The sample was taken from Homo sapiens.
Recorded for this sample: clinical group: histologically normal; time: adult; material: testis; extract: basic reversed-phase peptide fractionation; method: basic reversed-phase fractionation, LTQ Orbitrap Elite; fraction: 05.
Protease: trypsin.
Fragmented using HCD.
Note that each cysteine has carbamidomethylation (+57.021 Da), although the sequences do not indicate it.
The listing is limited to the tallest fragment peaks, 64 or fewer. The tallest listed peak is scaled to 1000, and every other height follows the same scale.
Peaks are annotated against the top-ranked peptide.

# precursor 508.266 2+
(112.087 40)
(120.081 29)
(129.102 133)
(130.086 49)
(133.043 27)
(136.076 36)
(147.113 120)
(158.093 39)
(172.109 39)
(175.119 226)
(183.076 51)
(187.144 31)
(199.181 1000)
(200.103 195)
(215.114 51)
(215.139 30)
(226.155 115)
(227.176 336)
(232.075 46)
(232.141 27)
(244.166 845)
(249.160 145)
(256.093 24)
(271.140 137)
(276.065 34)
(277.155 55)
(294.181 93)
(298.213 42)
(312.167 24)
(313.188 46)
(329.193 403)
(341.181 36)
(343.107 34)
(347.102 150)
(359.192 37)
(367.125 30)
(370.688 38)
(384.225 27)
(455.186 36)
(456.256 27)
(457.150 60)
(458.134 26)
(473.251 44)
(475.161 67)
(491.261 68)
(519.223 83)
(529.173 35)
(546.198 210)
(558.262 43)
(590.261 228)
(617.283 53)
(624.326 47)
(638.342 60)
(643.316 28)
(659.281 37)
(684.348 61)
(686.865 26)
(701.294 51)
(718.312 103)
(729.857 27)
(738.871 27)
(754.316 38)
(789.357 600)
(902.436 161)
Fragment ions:
  147.113 y1
  244.166 y2
  359.192 y3
  519.223 y4
  590.261 y5
  718.312 y6
  789.357 y7
  902.436 y8
  227.176 b2
  298.213 b3
  129.102 y1-H2O
  130.086 y1-NH3
  226.155 y2-H2O
  341.181 y3-H2O
  701.294 y6-NH3
  199.181 a2
  172.109 int. AQ-CO
  200.103 int. AQ
  232.075 int. AC
  271.140 int. AQA
  276.065 int. CD
  313.188 int. IAQ
  347.102 int. ACD
  384.225 int. IAQA
  475.161 int. QACD
  133.043 Imm-C(cam)
Proposed peptide: IIAQACDPK
P(correct): 99%
Alternatives: none found
Modified residues: only the fixed ones
Share of listed intensity explained: 67%
Taxon: Homo sapiens